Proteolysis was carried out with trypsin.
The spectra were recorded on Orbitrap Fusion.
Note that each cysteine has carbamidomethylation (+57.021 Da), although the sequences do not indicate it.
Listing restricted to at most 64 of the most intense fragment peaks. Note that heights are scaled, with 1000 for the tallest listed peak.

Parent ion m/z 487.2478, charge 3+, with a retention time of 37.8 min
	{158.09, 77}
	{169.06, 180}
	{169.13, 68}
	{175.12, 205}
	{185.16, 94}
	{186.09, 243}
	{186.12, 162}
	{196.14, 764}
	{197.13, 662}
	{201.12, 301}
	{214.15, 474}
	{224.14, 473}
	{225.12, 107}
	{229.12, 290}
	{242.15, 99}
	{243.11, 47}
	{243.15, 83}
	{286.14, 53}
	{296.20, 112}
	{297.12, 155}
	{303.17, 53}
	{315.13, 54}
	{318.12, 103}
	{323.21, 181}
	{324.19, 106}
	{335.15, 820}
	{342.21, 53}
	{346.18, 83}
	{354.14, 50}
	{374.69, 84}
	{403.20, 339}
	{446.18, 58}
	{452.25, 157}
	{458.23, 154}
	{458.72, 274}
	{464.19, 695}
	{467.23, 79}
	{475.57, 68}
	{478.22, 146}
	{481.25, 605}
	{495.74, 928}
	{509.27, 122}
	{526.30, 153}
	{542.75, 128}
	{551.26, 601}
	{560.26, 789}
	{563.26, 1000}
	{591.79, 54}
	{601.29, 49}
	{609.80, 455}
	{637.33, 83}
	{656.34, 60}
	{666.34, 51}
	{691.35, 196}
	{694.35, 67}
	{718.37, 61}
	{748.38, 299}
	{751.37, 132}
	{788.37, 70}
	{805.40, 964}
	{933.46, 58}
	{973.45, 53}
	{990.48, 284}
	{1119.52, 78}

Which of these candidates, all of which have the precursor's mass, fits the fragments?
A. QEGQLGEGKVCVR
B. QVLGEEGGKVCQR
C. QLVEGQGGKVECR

Select C (QLVEGQGGKVECR).

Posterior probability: 0.99
Marked peaks: {"158.09": "y1-NH3", "175.12": "y1", "186.09": "int. GQ", "186.12": "int. GK", "201.12": "int. VE-CO", "214.15": "a2", "224.14": "b2-H2O", "225.12": "b2-NH3", "229.12": "int. VE", "242.15": "b2", "243.11": "int. GQG", "243.15": "int. GGK", "286.14": "int. VEG", "297.12": "int. EGQ-H2O", "315.13": "int. EGQ", "318.12": "y2-NH3", "323.21": "b3-H2O", "324.19": "b3-NH3", "335.15": "y2", "342.21": "int. GGKV", "346.18": "y5++", "374.69": "y6++", "403.20": "y7++", "446.18": "y3-H2O", "452.25": "b4-H2O", "458.23": "y8-H2O++", "458.72": "y8-NH3++", "464.19": "y3", "467.23": "y8++", "481.25": "p-H2O+++", "495.74": "y9++", "509.27": "b5-H2O", "551.26": "y10-H2O++", "560.26": "y10++", "563.26": "y4", "601.29": "y11-NH3++", "609.80": "y11++", "637.33": "b6-H2O", "666.34": "y12++", "691.35": "y5", "694.35": "b7-H2O", "748.38": "y6", "751.37": "b8-H2O", "788.37": "y7-NH3", "805.40": "y7", "933.46": "y8", "973.45": "y9-NH3", "990.48": "y9", "1119.52": "y10"}